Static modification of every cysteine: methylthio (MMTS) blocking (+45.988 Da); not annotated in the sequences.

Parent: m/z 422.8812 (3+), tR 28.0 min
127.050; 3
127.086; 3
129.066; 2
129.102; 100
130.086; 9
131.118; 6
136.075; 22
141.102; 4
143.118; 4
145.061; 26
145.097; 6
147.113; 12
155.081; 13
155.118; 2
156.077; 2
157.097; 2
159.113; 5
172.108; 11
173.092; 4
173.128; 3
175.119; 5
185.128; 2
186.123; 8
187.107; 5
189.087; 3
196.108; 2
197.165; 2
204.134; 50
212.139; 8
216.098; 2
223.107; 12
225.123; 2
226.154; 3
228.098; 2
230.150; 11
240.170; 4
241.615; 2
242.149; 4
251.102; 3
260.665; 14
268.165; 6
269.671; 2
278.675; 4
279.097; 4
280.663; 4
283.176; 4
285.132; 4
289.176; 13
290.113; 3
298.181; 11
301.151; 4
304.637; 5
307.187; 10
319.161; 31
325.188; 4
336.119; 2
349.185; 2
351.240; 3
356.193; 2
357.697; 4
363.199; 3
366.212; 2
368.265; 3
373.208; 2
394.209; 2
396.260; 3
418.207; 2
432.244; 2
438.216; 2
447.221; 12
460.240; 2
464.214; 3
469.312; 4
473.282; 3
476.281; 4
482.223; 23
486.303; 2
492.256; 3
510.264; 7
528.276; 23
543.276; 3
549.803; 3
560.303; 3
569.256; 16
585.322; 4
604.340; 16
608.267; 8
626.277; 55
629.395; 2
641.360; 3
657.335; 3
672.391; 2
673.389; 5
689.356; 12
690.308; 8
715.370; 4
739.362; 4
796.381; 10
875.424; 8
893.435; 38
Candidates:
  GSTKPGIGSYDGK	0.99
Calculated monoisotopic mass: 1265.6252 Da
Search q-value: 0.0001
Order not shown by the fragments: G1-S2, T3-K4
Marked peaks: [(127.050, "b2-H2O"), (127.086, "internal-PG-CO"), (129.102, "y1-H2O"), (130.086, "y1-NH3"), (136.075, "Imm-Y"), (145.061, "b2"), (147.113, "y1"), (155.081, "internal-PG"), (186.123, "y2-H2O"), (187.107, "y2-NH3"), (189.087, "internal-ST"), (204.134, "y2"), (212.139, "internal-TK-H2O"), (223.107, "internal-SY-CO"), (226.154, "internal-KP"), (228.098, "b3-H2O"), (230.150, "internal-TK"), (241.615, "y4^2+"), (251.102, "internal-SY"), (268.165, "internal-PGI"), (279.097, "internal-YD"), (283.176, "internal-KPG"), (285.132, "y5^2+"), (301.151, "y3-H2O"), (304.637, "y6-H2O^2+"), (319.161, "y3"), (325.188, "internal-PGIG"), (336.119, "internal-YDG"), (356.193, "b4-H2O"), (396.260, "internal-KPGI"), (438.216, "y9-H2O^2+"), (447.221, "y9^2+"), (464.214, "y4-H2O"), (482.223, "y4"), (510.264, "b6-H2O"), (528.276, "b6"), (569.256, "y5"), (608.267, "y6-H2O"), (626.277, "y6"), (641.360, "b7"), (739.362, "y7"), (796.381, "y8"), (875.424, "y9-H2O"), (893.435, "y9")]

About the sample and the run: This one is from Marchantia polymorpha. Digestion: trypsin. Fragmentation: HCD; instrument: Orbitrap Exploris 480.